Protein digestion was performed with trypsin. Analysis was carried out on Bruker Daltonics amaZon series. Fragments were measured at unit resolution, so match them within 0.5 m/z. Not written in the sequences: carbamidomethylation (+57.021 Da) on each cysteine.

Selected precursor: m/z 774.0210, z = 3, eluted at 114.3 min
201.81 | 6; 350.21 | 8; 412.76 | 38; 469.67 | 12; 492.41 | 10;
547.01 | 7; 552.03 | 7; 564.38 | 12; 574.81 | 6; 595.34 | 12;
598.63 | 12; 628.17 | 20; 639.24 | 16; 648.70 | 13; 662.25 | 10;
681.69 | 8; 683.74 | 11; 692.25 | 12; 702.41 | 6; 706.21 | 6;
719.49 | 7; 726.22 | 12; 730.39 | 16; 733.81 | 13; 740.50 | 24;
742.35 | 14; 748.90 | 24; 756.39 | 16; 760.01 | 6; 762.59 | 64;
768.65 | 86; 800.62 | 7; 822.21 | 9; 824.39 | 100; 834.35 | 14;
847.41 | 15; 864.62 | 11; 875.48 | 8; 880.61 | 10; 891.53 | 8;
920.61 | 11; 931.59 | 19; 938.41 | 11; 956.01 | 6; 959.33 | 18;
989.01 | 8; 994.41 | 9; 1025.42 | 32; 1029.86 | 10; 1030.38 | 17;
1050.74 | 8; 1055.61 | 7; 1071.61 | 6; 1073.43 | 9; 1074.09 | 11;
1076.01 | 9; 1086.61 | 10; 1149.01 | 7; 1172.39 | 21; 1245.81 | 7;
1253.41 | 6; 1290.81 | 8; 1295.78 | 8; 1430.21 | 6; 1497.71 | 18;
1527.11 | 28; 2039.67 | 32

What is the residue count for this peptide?
It has 19 residues.

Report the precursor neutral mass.
The value is 2319.041 Da, the product of (m/z − 1.00728) and 3.

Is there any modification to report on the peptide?
Negative.

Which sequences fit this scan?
{"EKIQEYEDLFSNPYCAASR": "near certain, 99%"}

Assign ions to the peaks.
y7++ 412.76, y8++ 469.67, y5 564.38, b9++ 574.81, b5 628.17, b10-H2O++ 639.24, b10++ 648.70, b12++ 748.90, y13-H2O++ 756.39, y7 824.39, y8 938.41, b15++ 959.33, b16++ 994.41, y9 1025.42, b17++ 1030.38, b18++ 1073.43, y10 1172.39, b10 1295.78

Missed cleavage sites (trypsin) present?
Yes; the enzyme missed 1, after K2.